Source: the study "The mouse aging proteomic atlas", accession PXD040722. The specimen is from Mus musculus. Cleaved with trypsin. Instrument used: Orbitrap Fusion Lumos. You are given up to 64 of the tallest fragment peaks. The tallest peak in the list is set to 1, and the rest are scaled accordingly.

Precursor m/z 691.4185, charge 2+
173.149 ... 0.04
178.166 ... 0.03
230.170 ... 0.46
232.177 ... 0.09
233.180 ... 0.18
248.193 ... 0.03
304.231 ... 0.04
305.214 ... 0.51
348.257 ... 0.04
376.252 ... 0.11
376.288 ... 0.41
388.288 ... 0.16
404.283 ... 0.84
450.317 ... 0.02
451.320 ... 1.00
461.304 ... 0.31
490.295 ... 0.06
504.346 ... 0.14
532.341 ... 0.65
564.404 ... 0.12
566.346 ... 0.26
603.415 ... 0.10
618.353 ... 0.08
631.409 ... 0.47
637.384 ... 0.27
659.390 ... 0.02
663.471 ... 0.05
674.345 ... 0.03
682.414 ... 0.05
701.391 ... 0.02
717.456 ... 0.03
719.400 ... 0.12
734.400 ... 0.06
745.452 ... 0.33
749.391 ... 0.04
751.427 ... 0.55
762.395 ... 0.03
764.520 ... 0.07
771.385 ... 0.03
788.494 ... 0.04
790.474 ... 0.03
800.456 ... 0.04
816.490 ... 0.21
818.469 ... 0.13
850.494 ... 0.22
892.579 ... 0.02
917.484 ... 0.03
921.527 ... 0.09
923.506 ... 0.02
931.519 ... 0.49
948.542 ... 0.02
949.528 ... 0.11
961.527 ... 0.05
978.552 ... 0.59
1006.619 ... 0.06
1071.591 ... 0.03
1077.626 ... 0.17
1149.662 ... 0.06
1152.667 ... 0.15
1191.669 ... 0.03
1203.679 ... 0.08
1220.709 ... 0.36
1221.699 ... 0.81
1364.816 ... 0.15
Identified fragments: 451.320 (y1 +K[+304.2071]); 566.346 (y2 +D); 637.384 (y3 +A); 751.427 (y4 +N); 850.494 (y5 +V); 921.527 (y6 +A); 978.552 (y7 +G); 404.283 (b1 +[+304.2071]-V); 461.304 (b2 +G); 532.341 (b3 +A); 631.409 (b4 +V); 745.452 (b5 +N); 816.490 (b6 +A); 931.519 (b7 +D); 734.400 (y4-17); 961.527 (y7-17); 376.288 (a1); 504.346 (a3); 603.415 (a4); 717.456 (a5); 788.494 (a6); 682.414 (prec-18^2+); 305.214 (intact tag)
Best hit: [+304.2071]-VGAVNADK[+304.2071], probability 0.99
Modifications: a TMTpro tag on the N-terminus and a TMTpro tag on K8
Elemental formula: C48[13C]14H106N12[15N]4O18
Monoisotopic mass: 1380.8222 Da
Mass error: +0.2 ppm
Backbone bonds with an ion: 7 of 7
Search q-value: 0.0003
Species: Mus musculus
Measured neutral mass: 1380.822 Da
Residues whose order the peaks leave open: none